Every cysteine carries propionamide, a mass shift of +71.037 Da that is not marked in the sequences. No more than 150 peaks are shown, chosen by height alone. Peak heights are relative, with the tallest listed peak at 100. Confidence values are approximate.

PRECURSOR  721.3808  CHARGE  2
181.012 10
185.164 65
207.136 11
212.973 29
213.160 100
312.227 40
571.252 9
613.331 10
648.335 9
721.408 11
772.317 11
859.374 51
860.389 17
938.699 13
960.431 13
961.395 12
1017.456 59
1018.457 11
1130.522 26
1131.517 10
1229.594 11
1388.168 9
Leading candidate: VIVLGTPAEEDGGGK (90%)
Mods: none
Molecular formula: C62H104N16O23
Calculated monoisotopic mass: 1440.7460 Da
Precursor error: +0.7 ppm
Bond coverage: 5 of 14
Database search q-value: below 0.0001
From protein: Xaa-Arg dipeptidase (PM20D2, G3X6X9)
Protein positions: 153-167
Neutral mass: 1440.747 Da
Assigned peaks:
859.374	y(9)
960.431	y(10)
1017.456	y(11)
1130.522	y(12)
1229.594	y(13)
213.160	b(2)
312.227	b(3)
185.164	a(2)
1018.457	y(11) iso1
1131.517	y(12) iso1

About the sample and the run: The sample was obtained from Bos taurus. Conditions of this sample: strain: German Holstein; material: kidney cortex and medulla; medium: total mixed ration, 15% crude protein. Enzyme: trypsin. The peptides were measured on Q Exactive HF.